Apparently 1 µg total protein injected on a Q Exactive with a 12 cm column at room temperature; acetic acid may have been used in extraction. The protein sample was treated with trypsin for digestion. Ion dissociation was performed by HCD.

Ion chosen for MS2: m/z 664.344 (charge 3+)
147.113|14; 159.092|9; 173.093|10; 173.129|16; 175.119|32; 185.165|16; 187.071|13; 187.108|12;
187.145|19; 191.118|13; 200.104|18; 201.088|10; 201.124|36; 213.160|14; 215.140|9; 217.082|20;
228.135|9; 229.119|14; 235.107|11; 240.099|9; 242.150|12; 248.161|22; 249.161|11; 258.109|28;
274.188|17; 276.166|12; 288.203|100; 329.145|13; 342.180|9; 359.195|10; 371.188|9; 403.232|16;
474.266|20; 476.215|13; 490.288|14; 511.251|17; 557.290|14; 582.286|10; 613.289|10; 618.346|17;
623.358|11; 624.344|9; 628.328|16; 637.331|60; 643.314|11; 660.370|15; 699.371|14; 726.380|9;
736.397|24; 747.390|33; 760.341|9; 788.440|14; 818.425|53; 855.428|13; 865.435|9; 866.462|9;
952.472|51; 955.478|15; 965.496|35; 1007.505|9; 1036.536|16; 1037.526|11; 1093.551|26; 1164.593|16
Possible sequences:
  VSLGEAAAQAGAFAEQLETK (0.99)
Chemical formula: C86H139N23O31
Calculated monoisotopic mass: 1990.0007 Da
Bonds covered: 14 of 19
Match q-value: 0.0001
Observed mass: 1990.010 Da
Assignments: 818.425 y7 | 965.496 y8 | 747.390 y6 | 258.109 internal GEA | 1093.551 y10 | 248.161 y2 | 200.104 internal AGA | 618.346 y5 | 628.328 b7 | 1164.593 y11 | 1036.536 y9 | 955.478 b11 | 147.113 y1 | 490.288 y4 | 557.290 b6 | 699.371 b8 | 329.145 internal AEQ | 476.215 internal FAEQ | 187.108 b2 | 359.195 y3-H2O | 342.180 internal AAAQ | 240.099 internal GEA-H2O
Another precursor seems to contribute: LTDEATEYISEVYADIR (3+), giving 175.119 y1 | 215.140 b2 | 288.203 y2 | 403.232 y3 | 474.266 y4 | 637.331 y5 | 736.397 y6 | 760.341 b7 | 952.472 y8